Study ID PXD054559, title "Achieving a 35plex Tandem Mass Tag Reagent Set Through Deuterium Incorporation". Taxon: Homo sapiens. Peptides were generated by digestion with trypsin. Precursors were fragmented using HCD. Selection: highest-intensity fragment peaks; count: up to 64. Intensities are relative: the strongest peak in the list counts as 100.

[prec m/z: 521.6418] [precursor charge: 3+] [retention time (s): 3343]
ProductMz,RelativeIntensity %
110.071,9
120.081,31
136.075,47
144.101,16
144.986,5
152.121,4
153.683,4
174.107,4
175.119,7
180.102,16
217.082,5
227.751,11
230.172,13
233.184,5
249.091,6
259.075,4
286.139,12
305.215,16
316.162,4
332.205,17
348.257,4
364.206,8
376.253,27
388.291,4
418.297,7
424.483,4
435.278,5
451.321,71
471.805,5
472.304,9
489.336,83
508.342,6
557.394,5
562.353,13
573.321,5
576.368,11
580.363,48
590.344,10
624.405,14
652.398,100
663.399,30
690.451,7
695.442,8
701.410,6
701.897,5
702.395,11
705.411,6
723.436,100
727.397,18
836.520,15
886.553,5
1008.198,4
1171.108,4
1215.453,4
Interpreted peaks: 451.32 [y1+ +K[+304.2071]] | 580.36 [y2+ +E] | 727.40 [y3+ +M[+15.9949]] | 364.21 [y3++] | 376.25 [b1+ +[+304.2071]-A] | 489.34 [b2+ +L] | 652.40 [b3+ +Y] | 723.44 [b4+ +A] | 836.52 [b5+ +L] | 562.35 [y2-H2O+] | 663.40 [y3-CH4SO+] | 332.21 [y3-CH4SO++] | 348.26 [a1+] | 624.41 [a3+] | 695.44 [a4+] | 136.08 [imm(Y)] | 305.22 [intact tag]
ID: [+304.2071]-ALYALM[+15.9949]EK[+304.2071] (0.99)
PTMs: a TMTpro tag on the N-terminus, oxidation on M6 and a TMTpro tag on K8 | Monoisotopic mass: 1561.9035 Da | Mass error: +0.0 ppm | Matched intensity: 69% | Protein: OTU domain-containing protein 7B (OTUD7B, Q6GQQ9) | Protein positions: 216-223